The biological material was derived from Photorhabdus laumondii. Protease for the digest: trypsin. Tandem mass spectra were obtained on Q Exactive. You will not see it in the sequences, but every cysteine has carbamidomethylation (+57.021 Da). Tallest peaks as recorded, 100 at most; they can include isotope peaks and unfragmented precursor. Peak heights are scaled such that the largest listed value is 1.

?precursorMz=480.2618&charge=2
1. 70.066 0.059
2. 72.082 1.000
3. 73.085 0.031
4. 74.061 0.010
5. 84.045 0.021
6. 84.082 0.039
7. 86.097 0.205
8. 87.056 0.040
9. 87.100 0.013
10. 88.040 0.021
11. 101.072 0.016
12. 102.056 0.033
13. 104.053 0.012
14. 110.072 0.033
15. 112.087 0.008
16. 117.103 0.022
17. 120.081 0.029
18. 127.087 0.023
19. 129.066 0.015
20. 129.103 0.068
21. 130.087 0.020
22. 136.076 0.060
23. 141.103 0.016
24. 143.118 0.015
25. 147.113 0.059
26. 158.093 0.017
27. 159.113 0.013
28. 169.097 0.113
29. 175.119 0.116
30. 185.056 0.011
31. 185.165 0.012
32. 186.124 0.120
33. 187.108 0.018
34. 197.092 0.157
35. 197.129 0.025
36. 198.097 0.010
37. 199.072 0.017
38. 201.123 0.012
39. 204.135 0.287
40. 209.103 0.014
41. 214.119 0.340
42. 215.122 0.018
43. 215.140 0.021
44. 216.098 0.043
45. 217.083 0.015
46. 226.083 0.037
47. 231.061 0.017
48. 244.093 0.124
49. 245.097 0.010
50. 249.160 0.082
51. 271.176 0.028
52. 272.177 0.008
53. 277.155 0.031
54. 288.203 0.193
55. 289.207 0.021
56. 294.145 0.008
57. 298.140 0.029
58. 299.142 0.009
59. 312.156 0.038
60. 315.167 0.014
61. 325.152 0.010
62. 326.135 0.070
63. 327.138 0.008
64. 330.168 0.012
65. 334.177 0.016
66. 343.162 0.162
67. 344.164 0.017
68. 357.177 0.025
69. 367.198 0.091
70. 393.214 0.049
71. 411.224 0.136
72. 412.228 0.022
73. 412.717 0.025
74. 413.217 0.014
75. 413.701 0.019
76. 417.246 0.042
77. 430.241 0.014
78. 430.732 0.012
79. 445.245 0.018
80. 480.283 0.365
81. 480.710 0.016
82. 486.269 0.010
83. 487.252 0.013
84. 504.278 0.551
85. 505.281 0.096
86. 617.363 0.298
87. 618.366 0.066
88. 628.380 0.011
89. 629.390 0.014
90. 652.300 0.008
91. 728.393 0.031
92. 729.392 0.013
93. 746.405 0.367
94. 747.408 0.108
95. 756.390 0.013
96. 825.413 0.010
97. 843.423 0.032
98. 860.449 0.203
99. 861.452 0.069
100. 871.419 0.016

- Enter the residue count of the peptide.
  It contains 8 residues.

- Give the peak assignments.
  175.119 [y1 +R]; 288.203 [y2 +L]; 417.246 [y3 +E]; 504.278 [y4 +S]; 617.363 [y5 +I]; 746.405 [y6 +E]; 860.449 [y7 +N]; 430.732 [y7^2]; 214.119 [b2 +VN]; 343.162 [b3 +E]; 158.093 [y1-NH3]; 271.176 [y2-NH3]; 486.269 [y4-H2O]; 487.252 [y4-NH3]; 728.393 [y6-H2O]; 843.423 [y7-NH3]; 197.092 [b2-NH3]; 325.152 [b3-H2O]; 326.135 [b3-NH3]; 186.124 [a2]; 315.167 [a3]; 199.072 [int SE-H2O]; 201.123 [int IS]; 216.098 [int NE-CO]; 217.083 [int SE]; 226.083 [int NE-H2O]; 244.093 [int NE]; 312.156 [int EIS-H2O]; 330.168 [int EIS]; 357.177 [int NEI]; 72.082 [imm. V]; 84.045 [imm. E-H2O]; 86.097 [imm. L/I]; 87.056 [imm. N]; 102.056 [imm. E]; 112.087 [imm. R-NH3]; 73.085 [imm. V 13C]; 87.100 [imm. L/I 13C]; 198.097 [b2-NH3 13C]; 215.122 [b2 13C]; 245.097 [int NE 13C]; 272.177 [y2-NH3 13C]; 289.207 [y2 13C]; 327.138 [b3-NH3 13C]; 344.164 [b3 13C]; 505.281 [y4 13C]; 618.366 [y5 13C]; 729.392 [y6-H2O 13C]; 747.408 [y6 13C]; 861.452 [y7 13C]

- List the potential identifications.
  VNEISELR
Certainty: 0.99

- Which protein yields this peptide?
  D-alanine--D-alanine ligase (ddl, Q7N149), residues 157 to 164.

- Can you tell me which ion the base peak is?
  Identity of m/z 72.082: imm. V - the immonium ion of valine.